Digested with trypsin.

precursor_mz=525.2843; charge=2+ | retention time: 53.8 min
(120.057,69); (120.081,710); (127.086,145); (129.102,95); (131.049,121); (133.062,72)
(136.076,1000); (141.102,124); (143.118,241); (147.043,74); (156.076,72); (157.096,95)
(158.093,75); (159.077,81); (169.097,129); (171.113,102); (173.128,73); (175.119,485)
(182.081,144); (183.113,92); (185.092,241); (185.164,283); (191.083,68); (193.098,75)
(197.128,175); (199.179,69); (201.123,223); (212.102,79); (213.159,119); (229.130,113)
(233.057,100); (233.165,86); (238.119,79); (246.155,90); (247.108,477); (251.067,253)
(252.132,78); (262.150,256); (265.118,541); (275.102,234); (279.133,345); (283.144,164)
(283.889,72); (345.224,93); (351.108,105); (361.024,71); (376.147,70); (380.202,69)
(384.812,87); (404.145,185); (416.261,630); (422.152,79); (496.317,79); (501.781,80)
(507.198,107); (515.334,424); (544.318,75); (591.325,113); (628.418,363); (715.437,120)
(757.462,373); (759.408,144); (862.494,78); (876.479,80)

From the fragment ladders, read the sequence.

The neutral mass calculated from the precursor m/z 525.2843 and charge 2+ is 1048.554 Da.

The y series goes from the C-terminus, and its starting value is water plus a proton (19.018):
y1 175.119: +156.101 = R
y2 246.155: +71.036 = A
y3 345.224: +99.069 = V
y4 416.261: +71.037 = A
y5 515.334: +99.073 = V
y6 628.418: +113.084 = L/I
y7 757.462: +129.044 = E
Difference between MH+ and the last y ion: 292.10 = maybe E + Y; order not shown

Together the steps give (292.10 Da)ELVAVAR, with each open stretch written as its mass. Leu and Ile weigh the same, so both are written L.

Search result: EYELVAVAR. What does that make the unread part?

EY weighs 292.106, for the gap of 292.10.
Calculated mass 1048.555 Da; observed 1048.554 Da.

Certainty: 0.99
Peak annotations: 175.12 (y1+), 246.16 (y2+), 345.22 (y3+), 416.26 (y4+), 515.33 (y5+), 628.42 (y6+), 757.46 (y7+), 422.15 (b3+), 158.09 (y1-NH3+), 229.13 (y2-NH3+), 275.10 (b2-H2O+), 404.15 (b3-H2O+), 265.12 (a2+), 143.12 (internal-VA-CO), 171.11 (internal-VA), 185.16 (internal-LV-CO), 213.16 (internal-LV), 136.08 (Imm-Y)